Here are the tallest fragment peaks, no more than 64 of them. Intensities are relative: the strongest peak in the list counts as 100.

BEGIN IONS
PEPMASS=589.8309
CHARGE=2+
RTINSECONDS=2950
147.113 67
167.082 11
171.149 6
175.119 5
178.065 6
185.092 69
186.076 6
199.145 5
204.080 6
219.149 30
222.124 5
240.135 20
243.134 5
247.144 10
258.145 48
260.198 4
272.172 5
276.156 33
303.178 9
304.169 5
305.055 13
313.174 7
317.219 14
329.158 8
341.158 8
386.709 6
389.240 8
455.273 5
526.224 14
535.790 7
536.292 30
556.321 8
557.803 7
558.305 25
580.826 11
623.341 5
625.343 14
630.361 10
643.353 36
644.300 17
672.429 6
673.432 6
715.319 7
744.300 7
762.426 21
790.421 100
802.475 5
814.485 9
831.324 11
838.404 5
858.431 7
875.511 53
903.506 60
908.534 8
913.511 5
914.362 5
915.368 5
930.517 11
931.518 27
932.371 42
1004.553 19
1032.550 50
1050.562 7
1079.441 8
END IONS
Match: [+57.0215]-RQLTSFIEK
Confidence: 60%
Close rivals: none in contention
Peak labels: 147.11 = y1, 276.16 = y2, 389.24 = y3, 623.34 = y5, 455.27 = b3, 556.32 = b4, 643.35 = b5, 790.42 = b6, 903.51 = b7, 1032.55 = b8, 258.15 = y2-H2O, 625.34 = b5-H2O, 313.17 = b5-H2O(2+), 386.71 = b6-H2O(2+), 762.43 = a6, 875.51 = a7, 1004.55 = a8, 580.83 = prec-H2O(2+), 243.13 = int IE

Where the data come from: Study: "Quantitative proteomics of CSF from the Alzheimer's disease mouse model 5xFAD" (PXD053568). The sample analysed here came from Mus musculus. Sample details: material: cerebrospinal fluid. Digestion protease: trypsin. Measured on Q Exactive HF (HCD).